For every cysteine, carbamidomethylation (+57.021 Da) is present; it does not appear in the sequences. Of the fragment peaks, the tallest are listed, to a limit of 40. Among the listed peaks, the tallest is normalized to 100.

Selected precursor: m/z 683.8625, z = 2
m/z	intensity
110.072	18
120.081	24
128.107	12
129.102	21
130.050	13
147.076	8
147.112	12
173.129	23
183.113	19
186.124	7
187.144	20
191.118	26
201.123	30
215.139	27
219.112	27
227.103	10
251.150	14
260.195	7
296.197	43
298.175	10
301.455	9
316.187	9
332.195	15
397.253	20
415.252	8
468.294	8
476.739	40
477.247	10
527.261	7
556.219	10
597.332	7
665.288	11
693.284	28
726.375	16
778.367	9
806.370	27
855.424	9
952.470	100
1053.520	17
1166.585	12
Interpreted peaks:
- 147.112: y1 +K
- 260.195: y2 +L
- 397.253: y3 +H
- 468.294: y4 +A
- 597.332: y5 +E
- 726.375: y6 +E
- 855.424: y7 +E
- 952.470: y8 +P
- 476.739: y8++
- 1053.520: y9 +T
- 527.261: y9++
- 1166.585: y10 +L
- 201.123: b2 +VT
- 415.252: b4 +LT
- 129.102: y1-H2O
- 183.113: b2-H2O
- 296.197: b3-H2O
- 173.129: a2
- 187.144: internal TL-CO
- 215.139: internal TL
- 227.103: internal PE
- 251.150: internal HL
- 298.175: internal TLT-H2O
- 316.187: internal TLT
- 556.219: internal PEEEA
- 693.284: internal PEEEAH
- 110.072: H immonium
Sequences that fit: {"VTLTPEEEAHLK": "confident, 99%"}
PTMs: none
Chemical formula: C60H99N15O21
Calculated monoisotopic mass: 1365.7140 Da
Precursor mass error: -2.6 ppm
Share of listed intensity explained: 73%
Residues the ladder does not order: V1-T2

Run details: Species of origin: Sus scrofa domesticus. The proteins had been digested by trypsin. How were the spectra acquired? On Q Exactive HF, using HCD.